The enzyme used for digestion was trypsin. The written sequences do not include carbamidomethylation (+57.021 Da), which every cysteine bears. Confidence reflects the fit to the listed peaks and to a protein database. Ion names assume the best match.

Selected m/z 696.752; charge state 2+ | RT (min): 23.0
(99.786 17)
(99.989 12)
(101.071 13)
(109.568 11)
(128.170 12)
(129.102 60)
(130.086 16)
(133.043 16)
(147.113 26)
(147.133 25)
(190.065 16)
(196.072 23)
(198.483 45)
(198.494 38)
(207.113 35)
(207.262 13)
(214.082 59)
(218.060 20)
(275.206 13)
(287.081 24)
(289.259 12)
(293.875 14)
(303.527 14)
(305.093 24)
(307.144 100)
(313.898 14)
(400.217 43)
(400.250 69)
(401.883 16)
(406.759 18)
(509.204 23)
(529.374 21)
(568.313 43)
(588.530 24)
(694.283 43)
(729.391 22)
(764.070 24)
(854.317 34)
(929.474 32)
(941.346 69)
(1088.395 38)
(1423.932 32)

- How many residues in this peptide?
  Peptide length = 12 residues.

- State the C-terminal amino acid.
  That is lysine (K).

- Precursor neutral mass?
  Result 1391.489 Da; calc: (m/z − 1.00728) × 2.

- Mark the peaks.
  147.113 y1 | 307.144 y2 | 509.204 y4 | 694.283 y6 | 854.317 y7 | 941.346 y8 | 218.060 b2 | 305.093 b3 | 129.102 y1-H2O | 130.086 y1-NH3 | 287.081 b3-H2O | 190.065 a2 | 133.043 imm. C(cam)

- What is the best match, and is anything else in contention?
  GCSFSCNASDCK
Confidence: 0.99
Other candidates: none in contention